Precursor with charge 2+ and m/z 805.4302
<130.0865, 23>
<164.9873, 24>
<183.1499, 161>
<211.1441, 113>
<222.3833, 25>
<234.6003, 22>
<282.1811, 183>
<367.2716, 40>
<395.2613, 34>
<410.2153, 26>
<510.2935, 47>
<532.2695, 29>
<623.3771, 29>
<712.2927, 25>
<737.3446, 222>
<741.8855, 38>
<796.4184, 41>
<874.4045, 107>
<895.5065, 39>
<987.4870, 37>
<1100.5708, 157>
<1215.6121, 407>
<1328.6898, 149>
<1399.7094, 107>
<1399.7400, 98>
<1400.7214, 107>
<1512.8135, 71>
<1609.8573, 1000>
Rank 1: PLAIDLLHPSPASEK + a sodium ion in place of a proton (+21.982 Da) (site open) [0.90]
Source protein: 40S ribosomal protein S27 (LOC118278112, Q962Q3)
Location: 2-16
Observed mass: 1608.846 Da
Peak labels:
130.0865	y1-NH3
183.1499	a2
211.1441	b2
282.1811	b3
367.2716	a4
395.2613	b4
510.2935	b5
623.3771	b6
737.3446	y7
874.4045	y8
987.4870	y9
1100.5708	y10
1328.6898	y12
1399.7094	y13
1400.7214	y13 isotope
1512.8135	y14
1609.8573	prec

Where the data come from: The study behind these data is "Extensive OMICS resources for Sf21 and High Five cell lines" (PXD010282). Species listed for the study: Spodoptera frugiperda and Trichoplusia ni. Sample details: strain: High Five; material: cells; extract: tryptic peptides, high pH reversed-phase prefractionated; method: MaxQuant Andromeda peak list, HCD FTMS. Enzyme used for proteolysis: trypsin. Fragments with a clear isotope pattern were recalculated as singly charged ions.